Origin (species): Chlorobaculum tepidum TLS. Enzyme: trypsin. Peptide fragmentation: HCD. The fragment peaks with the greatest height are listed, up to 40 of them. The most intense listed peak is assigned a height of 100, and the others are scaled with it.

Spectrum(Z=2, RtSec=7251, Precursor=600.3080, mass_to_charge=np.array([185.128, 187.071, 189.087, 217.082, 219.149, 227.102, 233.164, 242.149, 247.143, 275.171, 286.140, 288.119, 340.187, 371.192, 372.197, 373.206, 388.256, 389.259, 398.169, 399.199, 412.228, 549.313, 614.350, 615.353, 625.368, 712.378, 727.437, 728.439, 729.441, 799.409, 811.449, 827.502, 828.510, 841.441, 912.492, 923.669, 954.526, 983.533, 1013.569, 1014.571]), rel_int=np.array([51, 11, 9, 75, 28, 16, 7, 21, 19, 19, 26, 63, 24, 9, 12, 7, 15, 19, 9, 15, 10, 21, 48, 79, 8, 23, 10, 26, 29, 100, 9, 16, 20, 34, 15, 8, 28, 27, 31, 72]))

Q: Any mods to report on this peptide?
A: No reportable modification.

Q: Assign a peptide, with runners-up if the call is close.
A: TDAISYFINR (99%)

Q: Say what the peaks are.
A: 549.313 -> y4 | 712.378 -> y5 | 799.409 -> y6 | 912.492 -> y7 | 983.533 -> y8 | 217.082 -> b2 | 288.119 -> b3 | 189.087 -> a2 | 398.169 -> internal-SYF
Likely interfering peptide: AIGEVLPELAGK (2+, m/z 598.85): 185.128 -> b2 | 242.149 -> b3 | 275.171 -> y3 | 371.192 -> b4 | 388.256 -> y4 | 614.350 -> y6 | 727.437 -> y7